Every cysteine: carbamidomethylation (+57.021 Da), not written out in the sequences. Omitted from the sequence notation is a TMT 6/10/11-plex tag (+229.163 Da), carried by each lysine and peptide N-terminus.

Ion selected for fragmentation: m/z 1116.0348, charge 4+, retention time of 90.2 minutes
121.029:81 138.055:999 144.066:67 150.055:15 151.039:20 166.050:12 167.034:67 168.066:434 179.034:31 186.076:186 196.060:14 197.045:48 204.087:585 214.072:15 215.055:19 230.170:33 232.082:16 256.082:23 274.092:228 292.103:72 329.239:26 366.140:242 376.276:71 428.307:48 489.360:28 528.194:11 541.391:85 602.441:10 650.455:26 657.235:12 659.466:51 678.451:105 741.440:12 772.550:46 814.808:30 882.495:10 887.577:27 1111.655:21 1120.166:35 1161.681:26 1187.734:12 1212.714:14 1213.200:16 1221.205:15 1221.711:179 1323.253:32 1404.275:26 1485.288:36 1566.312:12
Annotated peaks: 376.276: y1; 489.360: y2; 602.441: y3; 659.466: y4; 772.550: y5; 887.577: y6; 329.239: b1; 428.307: b2; 541.391: b3; 678.451: b4; 650.455: a4; 138.055: HexNAc fragment oxonium; 144.066: HexNAc fragment oxonium; 168.066: HexNAc-2H2O oxonium; 186.076: HexNAc-H2O oxonium; 204.087: HexNAc oxonium; 274.092: NeuAc-H2O oxonium; 292.103: NeuAc oxonium; 366.140: HexHexNAc oxonium; 528.194: Hex2HexNAc oxonium; 657.235: HexHexNAcNeuAc oxonium; 814.808: Y1+++; 882.495: Y2+++; 1120.166: Y0++; 1221.711: Y1++; 1323.253: Y2++; 1404.275: Y3++; 1485.288: Y4++; 1566.312: Y5++; 230.170: intact tag
Potential peptides:
1. VVLHPNYSNVDIGLIK carrying about 2222 Da of N-glycan of unsettled composition	fairly high, 90%

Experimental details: Source species: Felis catus. Recorded for this sample: material: serum. Digested with trypsin. Note that the instrument was Q Exactive.